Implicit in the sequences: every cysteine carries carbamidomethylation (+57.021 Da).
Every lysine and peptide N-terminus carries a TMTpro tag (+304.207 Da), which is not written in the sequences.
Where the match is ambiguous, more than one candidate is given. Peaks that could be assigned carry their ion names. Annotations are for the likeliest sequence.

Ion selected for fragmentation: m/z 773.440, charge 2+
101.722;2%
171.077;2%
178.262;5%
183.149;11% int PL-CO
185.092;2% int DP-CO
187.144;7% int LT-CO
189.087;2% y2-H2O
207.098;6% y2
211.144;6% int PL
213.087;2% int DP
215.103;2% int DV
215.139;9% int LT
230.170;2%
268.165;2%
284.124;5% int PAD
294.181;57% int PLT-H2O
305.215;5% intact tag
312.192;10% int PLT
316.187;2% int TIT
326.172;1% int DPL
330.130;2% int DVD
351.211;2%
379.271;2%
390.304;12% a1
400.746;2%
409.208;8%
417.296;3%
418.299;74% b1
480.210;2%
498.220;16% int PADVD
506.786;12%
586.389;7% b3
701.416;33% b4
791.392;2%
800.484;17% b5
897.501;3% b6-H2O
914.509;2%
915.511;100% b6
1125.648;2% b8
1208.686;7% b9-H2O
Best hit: IPADVDPLTITS (almost certain, 99%)
PTMs: only the fixed ones; Monoisotopic mass: 1544.8622 Da; Intensity explained: 90%; From protein: Alpha-crystallin B chain (Cryab, P23927); Cleavage: one end was not made by the enzyme

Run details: Biological source: Mus musculus. The sample: material: heart. Enzymatic digestion was performed using trypsin. The peptide ions were fragmented by HCD; the mass spectrometer was Orbitrap Fusion Lumos.